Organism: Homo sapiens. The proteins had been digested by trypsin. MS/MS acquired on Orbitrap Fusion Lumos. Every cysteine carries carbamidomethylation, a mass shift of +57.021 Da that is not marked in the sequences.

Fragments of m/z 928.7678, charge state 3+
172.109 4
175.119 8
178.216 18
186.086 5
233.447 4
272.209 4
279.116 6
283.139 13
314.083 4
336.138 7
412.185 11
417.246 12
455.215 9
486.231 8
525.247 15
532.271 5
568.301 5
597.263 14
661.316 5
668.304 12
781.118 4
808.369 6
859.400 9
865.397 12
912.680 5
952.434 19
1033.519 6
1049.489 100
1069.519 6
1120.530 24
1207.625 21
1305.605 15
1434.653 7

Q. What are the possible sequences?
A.
1. MFGFLGTSGGLPGQEGQAPSGFEDLER | 0.99

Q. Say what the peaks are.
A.
- 175.119: y1
- 186.086: int(GQ)
- 279.116: b2
- 283.139: int(PGQ)
- 336.138: b3
- 412.185: int(PGQE)
- 417.246: y3
- 525.247: y9 2+
- 532.271: y4
- 597.263: int(PGQEGQ)
- 661.316: y5
- 865.397: y7
- 952.434: y8
- 1049.489: y9
- 1120.530: y10
- 1305.605: y12
- 1434.653: y13